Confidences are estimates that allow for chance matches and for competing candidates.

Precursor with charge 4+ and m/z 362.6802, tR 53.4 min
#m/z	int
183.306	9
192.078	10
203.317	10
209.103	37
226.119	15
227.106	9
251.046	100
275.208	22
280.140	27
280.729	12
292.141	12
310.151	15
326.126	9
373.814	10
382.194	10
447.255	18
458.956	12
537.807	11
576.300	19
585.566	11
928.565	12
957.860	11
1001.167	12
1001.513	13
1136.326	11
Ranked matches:
#1 TAHAYAAWEGDKK (prob. 90%)
Modifications: none
Theoretical neutral mass: 1446.6892 Da
Matched intensity: 26%
Backbone bonds with an ion: 4 of 12
Organism: Chlorobaculum tepidum
Assigned peaks: 275.21: y(2); 280.14: y(5)-NH3²⁺; 292.14: b(3)-H2O; 310.15: b(3); 447.26: y(4); 576.30: y(5)

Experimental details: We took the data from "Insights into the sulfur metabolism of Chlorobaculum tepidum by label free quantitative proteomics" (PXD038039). Biological source: Chlorobaculum tepidum TLS. Conditions of this sample: material: whole cell lysate; time: 20 hours post incubation. Protease used: trypsin. Fragmentation | HCD.